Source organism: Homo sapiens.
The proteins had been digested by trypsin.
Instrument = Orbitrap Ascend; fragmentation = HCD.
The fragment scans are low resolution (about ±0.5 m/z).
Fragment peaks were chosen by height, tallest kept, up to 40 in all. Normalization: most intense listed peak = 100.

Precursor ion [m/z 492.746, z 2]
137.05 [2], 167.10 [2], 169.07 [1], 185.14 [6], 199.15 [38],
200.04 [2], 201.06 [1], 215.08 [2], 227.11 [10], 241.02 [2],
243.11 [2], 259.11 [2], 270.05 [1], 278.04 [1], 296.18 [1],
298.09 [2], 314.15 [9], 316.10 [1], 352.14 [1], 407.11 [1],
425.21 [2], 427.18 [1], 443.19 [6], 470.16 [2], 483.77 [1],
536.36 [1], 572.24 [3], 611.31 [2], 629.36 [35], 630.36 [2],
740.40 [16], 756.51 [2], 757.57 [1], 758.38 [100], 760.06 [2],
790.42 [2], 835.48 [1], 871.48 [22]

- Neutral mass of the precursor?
  The neutral mass is 983.477 Da, from (m/z − 1.00728) × 2.

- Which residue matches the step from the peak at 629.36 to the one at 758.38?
  The difference is 129.02, which corresponds to glutamate (E), residue mass 129.04.

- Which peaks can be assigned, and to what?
  185.14 = y1 +R(+10.01), 314.15 = y2 +E, 443.19 = y3 +E, 572.24 = y4 +E, 629.36 = y5 +G, 758.38 = y6 +E, 871.48 = y7 +L, 227.11 = b2 +LL, 167.10 = y1-H2O, 425.21 = y3-H2O, 740.40 = y6-H2O, 199.15 = a2, 630.36 = y5 M+1

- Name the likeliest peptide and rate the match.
  * LLEGEEER(+10.01)	secure

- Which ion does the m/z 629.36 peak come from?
  You are looking at y5 at m/z 629.36, which corresponds to the last 5 residues (GEEER), charge 1+.